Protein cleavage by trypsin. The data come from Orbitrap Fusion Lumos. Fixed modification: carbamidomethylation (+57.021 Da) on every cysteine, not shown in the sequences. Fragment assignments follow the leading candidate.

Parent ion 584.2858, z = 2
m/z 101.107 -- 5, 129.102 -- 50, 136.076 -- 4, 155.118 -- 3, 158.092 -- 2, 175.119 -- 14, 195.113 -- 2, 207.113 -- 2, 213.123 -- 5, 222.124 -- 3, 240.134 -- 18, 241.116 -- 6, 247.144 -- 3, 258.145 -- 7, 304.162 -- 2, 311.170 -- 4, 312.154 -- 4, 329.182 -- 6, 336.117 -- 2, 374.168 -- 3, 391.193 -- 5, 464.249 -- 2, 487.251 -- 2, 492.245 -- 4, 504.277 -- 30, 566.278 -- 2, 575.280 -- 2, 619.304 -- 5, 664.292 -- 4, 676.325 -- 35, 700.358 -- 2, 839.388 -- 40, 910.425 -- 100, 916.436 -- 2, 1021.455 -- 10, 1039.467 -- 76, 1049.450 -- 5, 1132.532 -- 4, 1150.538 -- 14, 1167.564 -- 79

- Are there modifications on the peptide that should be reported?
  No modifications to list.

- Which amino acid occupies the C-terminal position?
  That is arginine (R).

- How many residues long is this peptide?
  Residues: 10.

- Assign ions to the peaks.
  910.425 = y8+ | 1167.564 = precursor+ | 1039.467 = y9+ | 839.388 = y7+ | 676.325 = y6+ | 504.277 = y4+ | 240.134 = b2-H2O+ | 175.119 = y1+ | 1021.455 = y9-H2O+ | 258.145 = b2+ | 241.116 = b2-NH3+ | 329.182 = b3+ | 619.304 = y5+ | 391.193 = y3+ | 101.107 = a1+ | 664.292 = b6+ | 492.245 = b4+ | 136.076 = imm(Y) | 311.170 = b3-H2O+ | 312.154 = b3-NH3+ | 374.168 = y3-NH3+ | 464.249 = a4+ | 575.280 = precursor-H2O++ | 487.251 = y4-NH3+ | 336.117 = int(YGD) | 304.162 = y2+ | 158.092 = y1-NH3+

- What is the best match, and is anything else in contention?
    KEAYGDISER (confident)

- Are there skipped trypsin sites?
  1, after K1.

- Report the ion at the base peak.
  m/z 910.425 is assigned as y8+, that is, the last 8 residues (AYGDISER), charge 1+.